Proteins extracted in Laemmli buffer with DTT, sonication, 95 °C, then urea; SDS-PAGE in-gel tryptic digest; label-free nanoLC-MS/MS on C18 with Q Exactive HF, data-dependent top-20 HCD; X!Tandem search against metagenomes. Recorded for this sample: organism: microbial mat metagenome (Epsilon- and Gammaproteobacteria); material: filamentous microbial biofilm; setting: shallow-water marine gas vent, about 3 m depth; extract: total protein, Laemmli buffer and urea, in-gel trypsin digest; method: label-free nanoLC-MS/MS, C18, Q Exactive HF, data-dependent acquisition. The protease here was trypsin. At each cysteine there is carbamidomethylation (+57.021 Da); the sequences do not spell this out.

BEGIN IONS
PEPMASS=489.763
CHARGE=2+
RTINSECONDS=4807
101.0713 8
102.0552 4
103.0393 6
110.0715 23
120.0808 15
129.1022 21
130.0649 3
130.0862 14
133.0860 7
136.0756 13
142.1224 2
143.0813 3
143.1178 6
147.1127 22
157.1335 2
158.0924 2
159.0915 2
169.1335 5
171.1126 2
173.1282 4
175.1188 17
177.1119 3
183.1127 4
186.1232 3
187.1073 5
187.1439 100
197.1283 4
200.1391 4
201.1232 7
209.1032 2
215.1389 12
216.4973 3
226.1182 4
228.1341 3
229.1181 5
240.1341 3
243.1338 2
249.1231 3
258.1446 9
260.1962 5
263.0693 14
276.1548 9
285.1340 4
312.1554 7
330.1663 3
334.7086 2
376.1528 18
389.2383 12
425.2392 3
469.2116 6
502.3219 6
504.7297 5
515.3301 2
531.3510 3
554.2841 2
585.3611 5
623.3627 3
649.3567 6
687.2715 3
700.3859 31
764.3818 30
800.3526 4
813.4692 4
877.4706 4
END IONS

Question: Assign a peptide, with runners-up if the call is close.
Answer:
1. TLDM(+15.99)ILEK (confident)

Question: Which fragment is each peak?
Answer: 102.0552 (immonium E); 129.1022 (y1-H2O); 130.0862 (y1-NH3); 147.1127 (y1); 187.1439 (a2); 197.1283 (b2-H2O); 201.1232 (int. LD-CO); 215.1389 (b2); 229.1181 (int. LD); 243.1338 (int. LE); 258.1446 (y2-H2O); 263.0693 (int. DM(+15.99)); 276.1548 (y2); 312.1554 (b3-H2O); 330.1663 (b3); 376.1528 (int. LDM(+15.99)); 389.2383 (y3); 502.3219 (y4); 585.3611 (y5-CH4SO); 649.3567 (y5); 700.3859 (y6-CH4SO); 764.3818 (y6); 813.4692 (y7-CH4SO); 877.4706 (y7)

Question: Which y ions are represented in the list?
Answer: y1, y2, y3, y4, y5, y6 and y7.

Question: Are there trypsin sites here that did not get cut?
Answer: Missed cleavages: none.

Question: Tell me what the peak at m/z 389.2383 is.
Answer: The ion observed at m/z 389.2383 is y3. It represents the last 3 residues (LEK), charge 1+.